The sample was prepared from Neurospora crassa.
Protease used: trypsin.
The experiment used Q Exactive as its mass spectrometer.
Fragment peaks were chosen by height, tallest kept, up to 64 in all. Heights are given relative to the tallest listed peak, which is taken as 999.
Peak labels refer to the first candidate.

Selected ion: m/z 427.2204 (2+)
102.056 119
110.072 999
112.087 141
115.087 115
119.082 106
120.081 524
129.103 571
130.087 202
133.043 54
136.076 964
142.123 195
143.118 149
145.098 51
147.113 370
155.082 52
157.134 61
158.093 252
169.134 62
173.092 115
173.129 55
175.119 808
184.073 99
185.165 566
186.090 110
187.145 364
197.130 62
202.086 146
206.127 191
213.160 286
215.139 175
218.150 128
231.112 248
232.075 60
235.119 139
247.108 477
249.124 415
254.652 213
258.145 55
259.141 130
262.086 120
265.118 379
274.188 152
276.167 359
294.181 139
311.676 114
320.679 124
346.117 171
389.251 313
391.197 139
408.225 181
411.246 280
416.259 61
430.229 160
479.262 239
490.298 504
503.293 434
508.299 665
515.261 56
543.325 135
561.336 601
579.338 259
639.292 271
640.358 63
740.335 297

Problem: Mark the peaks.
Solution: 147.113 -> y1; 294.181 -> y2; 408.225 -> y3; 479.262 -> y4; 639.292 -> y5; 740.335 -> y6; 215.139 -> b2; 129.103 -> y1-H2O; 130.087 -> y1-NH3; 391.197 -> y3-NH3; 197.130 -> b2-H2O; 187.145 -> a2; 120.081 -> immonium F; 133.043 -> immonium C(cam)

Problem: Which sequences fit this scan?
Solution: {"ITC(+57.02)ANFK": "very likely, 90%"}

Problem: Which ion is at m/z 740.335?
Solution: The ion observed at m/z 740.335 is y6. It represents the last 6 residues (TCANFK), charge 1+.

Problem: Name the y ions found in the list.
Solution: y1, y2, y3, y4, y5 and y6.